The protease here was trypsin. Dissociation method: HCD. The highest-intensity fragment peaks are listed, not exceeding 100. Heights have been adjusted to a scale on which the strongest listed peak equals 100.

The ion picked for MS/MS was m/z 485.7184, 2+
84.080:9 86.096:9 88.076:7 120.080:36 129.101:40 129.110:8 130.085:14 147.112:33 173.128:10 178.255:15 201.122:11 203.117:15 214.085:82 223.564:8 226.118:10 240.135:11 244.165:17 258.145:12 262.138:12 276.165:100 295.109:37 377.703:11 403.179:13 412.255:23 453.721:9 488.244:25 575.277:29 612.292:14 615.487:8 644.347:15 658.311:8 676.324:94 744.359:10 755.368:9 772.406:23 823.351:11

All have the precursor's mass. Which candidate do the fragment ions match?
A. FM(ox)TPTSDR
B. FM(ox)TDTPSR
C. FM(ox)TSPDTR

Answer: C
Count of matched b and y ions: 4 for A, 4 for B and 6 for C.

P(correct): 0.99
Fragment matches: 276.165: y2, 676.324: y6, 295.109: b2, 120.080: imm F, 575.277: y5, 488.244: y4, 403.179: y7-H2O++, 823.351: y7, 658.311: y6-H2O